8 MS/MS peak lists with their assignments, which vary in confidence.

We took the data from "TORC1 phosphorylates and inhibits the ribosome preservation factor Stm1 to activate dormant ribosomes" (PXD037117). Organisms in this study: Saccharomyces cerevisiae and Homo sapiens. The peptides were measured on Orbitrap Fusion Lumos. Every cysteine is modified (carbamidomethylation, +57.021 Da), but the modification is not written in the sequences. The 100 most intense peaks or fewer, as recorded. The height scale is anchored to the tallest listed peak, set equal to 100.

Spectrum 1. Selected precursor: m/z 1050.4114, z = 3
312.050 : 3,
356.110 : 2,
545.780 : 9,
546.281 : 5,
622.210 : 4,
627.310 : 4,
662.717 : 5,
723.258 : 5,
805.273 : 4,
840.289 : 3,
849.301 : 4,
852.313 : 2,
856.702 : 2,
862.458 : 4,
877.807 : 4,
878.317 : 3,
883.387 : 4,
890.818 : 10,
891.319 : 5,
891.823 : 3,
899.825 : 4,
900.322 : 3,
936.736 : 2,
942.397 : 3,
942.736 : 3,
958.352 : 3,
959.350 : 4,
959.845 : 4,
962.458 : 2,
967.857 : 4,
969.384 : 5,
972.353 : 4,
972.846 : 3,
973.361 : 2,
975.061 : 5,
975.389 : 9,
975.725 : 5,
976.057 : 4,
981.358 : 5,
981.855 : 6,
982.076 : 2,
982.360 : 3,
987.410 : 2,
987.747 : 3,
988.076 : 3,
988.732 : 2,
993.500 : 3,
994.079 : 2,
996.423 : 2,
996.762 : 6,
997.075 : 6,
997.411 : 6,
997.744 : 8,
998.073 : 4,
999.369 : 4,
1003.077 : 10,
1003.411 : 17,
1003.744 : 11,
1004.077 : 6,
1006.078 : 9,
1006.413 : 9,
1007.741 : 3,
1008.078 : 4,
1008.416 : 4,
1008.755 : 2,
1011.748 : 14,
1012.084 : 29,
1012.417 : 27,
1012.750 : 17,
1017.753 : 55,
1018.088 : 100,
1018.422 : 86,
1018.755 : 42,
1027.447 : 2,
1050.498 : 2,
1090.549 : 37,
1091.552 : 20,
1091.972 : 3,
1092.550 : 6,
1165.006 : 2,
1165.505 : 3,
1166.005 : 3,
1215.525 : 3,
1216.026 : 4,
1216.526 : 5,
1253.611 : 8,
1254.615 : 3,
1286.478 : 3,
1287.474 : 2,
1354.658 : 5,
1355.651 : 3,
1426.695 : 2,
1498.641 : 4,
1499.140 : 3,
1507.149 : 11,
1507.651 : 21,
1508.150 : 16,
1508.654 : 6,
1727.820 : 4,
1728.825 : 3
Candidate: no reliable match

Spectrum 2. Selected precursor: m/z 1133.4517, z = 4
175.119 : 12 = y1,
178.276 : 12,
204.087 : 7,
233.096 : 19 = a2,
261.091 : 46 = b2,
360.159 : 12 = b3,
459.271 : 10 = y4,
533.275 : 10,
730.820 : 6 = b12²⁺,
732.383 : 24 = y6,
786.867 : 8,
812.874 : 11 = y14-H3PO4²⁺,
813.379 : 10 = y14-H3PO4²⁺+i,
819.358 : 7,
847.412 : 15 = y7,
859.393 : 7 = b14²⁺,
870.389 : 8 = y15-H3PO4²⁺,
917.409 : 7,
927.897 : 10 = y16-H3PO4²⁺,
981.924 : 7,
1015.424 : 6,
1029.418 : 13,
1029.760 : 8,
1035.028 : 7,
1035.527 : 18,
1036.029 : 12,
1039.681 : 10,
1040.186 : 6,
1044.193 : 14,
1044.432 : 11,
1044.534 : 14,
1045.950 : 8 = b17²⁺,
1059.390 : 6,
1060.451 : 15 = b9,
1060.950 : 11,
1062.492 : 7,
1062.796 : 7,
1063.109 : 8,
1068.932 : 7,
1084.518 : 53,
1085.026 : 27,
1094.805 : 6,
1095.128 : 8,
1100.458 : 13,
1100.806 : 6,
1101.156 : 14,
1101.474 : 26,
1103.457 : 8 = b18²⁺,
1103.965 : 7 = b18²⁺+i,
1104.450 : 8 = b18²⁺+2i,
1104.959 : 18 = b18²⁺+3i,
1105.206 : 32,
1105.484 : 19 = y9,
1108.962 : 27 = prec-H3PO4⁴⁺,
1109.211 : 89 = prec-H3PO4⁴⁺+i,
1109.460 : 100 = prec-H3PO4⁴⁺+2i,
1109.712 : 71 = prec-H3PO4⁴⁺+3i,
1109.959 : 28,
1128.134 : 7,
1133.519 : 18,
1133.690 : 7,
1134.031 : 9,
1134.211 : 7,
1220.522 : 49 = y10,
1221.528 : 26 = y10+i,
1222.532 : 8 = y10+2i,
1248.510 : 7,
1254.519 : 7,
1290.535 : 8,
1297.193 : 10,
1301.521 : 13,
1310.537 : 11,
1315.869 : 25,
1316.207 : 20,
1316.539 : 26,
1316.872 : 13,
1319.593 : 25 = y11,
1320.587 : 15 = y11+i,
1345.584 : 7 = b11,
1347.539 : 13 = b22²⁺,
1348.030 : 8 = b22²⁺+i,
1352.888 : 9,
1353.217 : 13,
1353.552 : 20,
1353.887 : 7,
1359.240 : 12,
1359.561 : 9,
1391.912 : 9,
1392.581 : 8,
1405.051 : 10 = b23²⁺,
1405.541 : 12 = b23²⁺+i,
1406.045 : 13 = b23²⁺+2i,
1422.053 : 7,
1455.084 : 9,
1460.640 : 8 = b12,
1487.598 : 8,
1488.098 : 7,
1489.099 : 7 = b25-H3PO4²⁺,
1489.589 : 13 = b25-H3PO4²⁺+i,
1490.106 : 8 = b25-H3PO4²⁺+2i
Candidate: MEVQGEEEKREDKEDEEDEEDDDVS[+79.9663]HVDEEDCLGVQR (very high, 99%)
PTMs: phosphorylation on S25

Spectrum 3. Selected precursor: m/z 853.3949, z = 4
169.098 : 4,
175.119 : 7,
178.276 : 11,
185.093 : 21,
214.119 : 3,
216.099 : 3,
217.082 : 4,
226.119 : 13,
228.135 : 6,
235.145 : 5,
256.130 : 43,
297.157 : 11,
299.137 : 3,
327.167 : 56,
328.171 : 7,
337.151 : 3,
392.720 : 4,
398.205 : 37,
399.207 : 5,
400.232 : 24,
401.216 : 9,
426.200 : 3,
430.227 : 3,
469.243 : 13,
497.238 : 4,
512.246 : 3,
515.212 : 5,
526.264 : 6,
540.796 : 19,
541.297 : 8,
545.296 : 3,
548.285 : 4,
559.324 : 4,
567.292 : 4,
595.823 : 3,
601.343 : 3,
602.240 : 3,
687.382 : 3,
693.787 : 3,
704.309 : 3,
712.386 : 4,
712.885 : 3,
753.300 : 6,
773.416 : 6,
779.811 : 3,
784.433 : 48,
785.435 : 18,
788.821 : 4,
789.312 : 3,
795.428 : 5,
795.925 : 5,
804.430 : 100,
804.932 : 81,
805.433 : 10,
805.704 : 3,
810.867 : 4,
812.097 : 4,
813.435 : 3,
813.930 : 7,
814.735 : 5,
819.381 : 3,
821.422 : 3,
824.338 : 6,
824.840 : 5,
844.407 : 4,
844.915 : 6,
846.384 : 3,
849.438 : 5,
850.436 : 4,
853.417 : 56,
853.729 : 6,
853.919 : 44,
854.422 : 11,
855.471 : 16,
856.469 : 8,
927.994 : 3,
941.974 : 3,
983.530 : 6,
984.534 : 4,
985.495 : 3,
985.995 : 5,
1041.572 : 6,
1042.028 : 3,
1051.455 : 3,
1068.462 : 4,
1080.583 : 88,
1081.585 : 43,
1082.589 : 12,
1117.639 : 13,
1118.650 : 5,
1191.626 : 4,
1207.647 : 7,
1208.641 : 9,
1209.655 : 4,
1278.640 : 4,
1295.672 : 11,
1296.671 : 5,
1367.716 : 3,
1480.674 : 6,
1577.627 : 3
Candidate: unknown

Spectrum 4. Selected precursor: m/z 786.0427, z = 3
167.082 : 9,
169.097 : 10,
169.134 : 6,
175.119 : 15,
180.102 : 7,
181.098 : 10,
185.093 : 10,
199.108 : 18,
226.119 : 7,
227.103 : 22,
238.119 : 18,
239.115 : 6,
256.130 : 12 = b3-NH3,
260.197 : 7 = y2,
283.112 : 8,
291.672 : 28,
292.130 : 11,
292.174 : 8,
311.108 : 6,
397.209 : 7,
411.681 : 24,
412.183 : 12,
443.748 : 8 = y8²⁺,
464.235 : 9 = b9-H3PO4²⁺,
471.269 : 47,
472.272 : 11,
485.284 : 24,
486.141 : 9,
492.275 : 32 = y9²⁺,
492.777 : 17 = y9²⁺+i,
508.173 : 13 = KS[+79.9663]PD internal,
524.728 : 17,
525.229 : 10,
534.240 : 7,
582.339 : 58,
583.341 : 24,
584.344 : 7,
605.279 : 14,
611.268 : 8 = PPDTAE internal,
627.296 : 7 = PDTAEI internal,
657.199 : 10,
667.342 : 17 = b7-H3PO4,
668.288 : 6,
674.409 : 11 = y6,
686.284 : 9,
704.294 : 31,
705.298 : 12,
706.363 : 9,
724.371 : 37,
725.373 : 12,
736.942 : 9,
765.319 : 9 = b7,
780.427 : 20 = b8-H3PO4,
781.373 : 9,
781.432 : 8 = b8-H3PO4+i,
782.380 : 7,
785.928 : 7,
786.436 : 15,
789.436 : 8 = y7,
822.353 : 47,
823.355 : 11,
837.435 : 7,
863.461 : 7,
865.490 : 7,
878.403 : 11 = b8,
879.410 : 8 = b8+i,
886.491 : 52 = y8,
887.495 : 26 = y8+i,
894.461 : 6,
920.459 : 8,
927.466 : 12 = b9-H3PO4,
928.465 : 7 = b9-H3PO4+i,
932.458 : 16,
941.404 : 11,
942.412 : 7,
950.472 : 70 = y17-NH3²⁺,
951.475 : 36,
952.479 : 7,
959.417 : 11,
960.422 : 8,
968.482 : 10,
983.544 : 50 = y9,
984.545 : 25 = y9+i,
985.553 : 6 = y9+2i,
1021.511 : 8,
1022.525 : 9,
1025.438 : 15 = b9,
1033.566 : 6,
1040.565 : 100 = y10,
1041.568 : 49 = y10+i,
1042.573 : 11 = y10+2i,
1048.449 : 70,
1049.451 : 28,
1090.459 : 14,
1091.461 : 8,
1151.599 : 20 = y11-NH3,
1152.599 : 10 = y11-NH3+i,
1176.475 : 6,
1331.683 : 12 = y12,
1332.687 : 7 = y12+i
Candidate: GSKS[+79.9663]PDLLM[+15.9949]YQGPPDTAEIIK (high, 95%)
PTMs: phosphorylation on S4 and oxidation on M9

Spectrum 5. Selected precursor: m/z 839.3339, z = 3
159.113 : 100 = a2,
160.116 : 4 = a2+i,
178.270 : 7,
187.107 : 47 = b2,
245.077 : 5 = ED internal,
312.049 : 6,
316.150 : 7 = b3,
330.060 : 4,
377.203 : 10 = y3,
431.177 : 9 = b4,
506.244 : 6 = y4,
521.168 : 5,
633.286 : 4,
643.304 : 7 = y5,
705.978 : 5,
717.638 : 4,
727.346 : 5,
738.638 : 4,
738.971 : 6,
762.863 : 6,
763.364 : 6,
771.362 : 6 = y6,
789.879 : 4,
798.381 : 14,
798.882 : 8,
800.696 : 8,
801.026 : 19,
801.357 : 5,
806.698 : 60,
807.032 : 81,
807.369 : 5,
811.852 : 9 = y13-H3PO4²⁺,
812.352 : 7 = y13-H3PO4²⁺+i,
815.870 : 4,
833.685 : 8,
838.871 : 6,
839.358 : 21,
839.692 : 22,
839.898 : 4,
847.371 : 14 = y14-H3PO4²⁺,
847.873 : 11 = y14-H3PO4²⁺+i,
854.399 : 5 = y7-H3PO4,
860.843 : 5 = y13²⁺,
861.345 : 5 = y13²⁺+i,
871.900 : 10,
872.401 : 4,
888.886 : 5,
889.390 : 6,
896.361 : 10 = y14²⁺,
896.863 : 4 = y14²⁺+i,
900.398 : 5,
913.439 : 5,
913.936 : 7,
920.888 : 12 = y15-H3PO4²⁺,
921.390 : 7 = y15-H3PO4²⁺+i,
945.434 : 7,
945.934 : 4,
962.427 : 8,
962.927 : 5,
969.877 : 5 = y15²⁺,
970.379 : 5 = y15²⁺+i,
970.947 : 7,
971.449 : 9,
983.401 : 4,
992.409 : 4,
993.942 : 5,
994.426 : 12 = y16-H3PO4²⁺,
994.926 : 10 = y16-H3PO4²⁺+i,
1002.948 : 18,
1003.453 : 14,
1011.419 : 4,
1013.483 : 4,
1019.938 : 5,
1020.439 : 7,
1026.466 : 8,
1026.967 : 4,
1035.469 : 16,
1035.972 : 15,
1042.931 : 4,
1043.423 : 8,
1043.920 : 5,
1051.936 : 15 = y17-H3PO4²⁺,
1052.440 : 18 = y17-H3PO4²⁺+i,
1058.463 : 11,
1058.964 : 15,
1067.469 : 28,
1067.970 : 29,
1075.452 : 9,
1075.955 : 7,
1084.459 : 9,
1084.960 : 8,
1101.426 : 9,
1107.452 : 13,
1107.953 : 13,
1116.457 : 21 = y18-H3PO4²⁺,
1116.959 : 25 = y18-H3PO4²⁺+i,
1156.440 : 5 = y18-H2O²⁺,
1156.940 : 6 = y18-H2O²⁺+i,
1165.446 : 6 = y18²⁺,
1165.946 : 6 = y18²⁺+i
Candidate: SVEDFM[+15.9949]AAM[+15.9949]QRVS[+79.9663]T[+79.9663]QHEKET (very high, 99%)
PTMs: oxidation on M6, oxidation on M9, phosphorylation on S13 and phosphorylation on T14

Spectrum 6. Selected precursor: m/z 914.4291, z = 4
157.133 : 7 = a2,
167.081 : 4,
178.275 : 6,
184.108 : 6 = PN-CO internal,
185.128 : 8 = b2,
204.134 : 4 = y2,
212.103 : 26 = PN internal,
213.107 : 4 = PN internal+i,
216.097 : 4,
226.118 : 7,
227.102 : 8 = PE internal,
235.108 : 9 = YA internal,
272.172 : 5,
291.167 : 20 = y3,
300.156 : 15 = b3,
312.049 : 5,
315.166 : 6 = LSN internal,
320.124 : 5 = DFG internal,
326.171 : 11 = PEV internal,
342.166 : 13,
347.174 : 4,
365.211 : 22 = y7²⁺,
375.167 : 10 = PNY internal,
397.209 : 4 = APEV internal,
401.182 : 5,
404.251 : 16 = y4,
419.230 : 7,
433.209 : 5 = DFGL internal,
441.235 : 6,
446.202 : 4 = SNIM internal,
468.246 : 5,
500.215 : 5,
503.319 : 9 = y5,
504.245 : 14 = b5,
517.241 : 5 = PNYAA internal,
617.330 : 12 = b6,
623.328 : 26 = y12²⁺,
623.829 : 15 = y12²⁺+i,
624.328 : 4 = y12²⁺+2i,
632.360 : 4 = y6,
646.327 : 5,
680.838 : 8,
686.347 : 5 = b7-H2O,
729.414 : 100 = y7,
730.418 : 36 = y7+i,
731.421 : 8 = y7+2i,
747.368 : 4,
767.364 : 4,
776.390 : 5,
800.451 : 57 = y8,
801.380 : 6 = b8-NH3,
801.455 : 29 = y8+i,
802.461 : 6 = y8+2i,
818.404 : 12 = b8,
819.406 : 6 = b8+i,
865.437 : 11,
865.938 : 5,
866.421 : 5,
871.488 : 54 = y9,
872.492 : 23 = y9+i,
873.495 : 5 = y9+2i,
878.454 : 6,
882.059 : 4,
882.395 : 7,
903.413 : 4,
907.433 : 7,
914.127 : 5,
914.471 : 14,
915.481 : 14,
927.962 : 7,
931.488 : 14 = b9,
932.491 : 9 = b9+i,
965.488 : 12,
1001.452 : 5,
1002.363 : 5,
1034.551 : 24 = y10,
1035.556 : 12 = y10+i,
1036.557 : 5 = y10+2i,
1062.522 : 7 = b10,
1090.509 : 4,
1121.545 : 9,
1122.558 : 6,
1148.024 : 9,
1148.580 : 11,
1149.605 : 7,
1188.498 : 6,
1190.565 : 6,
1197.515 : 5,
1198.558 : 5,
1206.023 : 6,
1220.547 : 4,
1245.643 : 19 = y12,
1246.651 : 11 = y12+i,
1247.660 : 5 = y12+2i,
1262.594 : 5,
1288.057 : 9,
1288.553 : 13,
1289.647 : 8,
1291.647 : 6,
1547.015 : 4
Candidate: IADFGLSNIMTDGNFLKTSCGS[+79.9663]PNYAAPEVISGK (low, 55%); IADFGLSNIMTDGNFLKTS[+79.9663]CGSPNYAAPEVISGK (very low, 20%); IADFGLSNIMT[+79.9663]DGNFLKTSCGSPNYAAPEVISGK (very low, 10%); IADFGLSNIMTDGNFLKT[+79.9663]SCGSPNYAAPEVISGK (very low, 10%)

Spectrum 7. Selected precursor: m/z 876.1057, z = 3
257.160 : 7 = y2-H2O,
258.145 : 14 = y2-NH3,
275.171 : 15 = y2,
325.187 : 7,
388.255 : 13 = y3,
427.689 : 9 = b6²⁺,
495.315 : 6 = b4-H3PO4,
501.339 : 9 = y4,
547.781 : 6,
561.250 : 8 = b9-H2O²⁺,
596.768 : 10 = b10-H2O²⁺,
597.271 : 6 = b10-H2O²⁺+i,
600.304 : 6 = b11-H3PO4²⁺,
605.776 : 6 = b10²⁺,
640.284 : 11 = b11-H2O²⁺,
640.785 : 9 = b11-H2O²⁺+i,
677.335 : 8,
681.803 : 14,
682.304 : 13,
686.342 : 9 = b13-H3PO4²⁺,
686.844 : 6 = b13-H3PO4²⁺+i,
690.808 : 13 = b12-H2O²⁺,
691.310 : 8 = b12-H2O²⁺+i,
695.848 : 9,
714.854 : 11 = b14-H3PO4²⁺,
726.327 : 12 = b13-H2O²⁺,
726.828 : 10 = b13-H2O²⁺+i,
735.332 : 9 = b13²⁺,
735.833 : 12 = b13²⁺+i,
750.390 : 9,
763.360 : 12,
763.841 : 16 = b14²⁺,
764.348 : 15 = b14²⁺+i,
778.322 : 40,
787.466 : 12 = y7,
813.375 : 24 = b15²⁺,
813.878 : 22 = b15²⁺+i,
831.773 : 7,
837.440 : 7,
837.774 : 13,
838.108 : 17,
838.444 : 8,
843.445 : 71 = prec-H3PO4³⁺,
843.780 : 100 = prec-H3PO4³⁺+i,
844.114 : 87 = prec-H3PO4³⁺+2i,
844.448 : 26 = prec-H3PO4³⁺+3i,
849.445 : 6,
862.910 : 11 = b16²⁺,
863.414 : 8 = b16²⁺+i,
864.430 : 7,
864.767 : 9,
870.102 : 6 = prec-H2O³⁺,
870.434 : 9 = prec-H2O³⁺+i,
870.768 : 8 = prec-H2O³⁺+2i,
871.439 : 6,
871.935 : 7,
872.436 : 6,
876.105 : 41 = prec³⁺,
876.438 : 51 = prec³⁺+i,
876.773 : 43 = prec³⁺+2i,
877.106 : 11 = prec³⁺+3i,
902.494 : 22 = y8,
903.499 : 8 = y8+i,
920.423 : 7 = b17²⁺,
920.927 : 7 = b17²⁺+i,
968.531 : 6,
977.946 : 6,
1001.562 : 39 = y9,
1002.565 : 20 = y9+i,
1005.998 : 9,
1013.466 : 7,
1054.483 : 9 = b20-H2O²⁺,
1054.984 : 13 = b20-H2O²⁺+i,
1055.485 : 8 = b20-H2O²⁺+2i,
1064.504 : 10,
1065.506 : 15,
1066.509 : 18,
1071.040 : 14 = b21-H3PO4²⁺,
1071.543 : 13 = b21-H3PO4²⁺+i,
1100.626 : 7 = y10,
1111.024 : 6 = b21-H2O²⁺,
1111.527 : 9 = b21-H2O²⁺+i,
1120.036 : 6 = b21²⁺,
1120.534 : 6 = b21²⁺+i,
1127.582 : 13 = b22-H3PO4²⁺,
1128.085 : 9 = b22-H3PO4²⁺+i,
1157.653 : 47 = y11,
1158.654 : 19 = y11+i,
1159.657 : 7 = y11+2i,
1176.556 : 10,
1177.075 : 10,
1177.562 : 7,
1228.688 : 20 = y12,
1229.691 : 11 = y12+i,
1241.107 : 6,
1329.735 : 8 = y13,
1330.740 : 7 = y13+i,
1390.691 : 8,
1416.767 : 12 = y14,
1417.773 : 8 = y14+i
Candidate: RRIS[+79.9663]TCPSTASTAGVVDNATLIQK (high, 95%)
PTMs: phosphorylation on S4

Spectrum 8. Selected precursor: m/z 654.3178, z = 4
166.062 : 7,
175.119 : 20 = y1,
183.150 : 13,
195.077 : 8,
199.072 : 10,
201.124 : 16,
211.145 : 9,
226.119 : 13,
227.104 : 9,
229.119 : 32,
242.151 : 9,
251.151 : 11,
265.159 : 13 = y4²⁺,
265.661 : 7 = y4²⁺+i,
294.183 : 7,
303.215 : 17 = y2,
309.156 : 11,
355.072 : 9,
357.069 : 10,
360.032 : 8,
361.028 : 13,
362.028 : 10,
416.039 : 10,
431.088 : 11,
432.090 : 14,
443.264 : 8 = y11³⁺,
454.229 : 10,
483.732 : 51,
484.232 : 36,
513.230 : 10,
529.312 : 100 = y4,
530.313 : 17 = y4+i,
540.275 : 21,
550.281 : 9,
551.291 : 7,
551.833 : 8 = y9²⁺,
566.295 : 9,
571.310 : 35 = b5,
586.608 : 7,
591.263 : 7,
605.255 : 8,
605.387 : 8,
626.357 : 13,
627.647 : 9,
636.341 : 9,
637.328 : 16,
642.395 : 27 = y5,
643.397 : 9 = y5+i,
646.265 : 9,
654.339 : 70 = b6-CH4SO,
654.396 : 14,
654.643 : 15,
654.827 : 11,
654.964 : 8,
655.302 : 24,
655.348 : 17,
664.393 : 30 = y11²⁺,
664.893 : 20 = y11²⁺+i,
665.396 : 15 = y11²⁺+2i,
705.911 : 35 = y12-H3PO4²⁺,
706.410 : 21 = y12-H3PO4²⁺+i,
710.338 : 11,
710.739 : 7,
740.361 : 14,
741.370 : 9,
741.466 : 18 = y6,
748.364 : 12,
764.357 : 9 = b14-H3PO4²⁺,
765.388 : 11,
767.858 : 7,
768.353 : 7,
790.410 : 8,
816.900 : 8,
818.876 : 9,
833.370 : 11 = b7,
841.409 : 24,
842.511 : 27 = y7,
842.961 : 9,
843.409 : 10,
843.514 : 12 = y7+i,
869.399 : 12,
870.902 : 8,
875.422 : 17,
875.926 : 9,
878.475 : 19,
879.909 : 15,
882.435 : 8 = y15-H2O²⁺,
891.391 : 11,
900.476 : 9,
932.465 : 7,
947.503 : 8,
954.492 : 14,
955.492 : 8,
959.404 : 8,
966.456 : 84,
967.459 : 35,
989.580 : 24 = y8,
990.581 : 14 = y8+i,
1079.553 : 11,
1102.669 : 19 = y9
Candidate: KIEEAM[+15.9949]DGSET[+79.9663]PQLFTVLPEKR (high, 90%); KIEEAM[+15.9949]DGS[+79.9663]ETPQLFTVLPEKR (very low, 10%)
PTMs: oxidation on M6 and phosphorylation on T11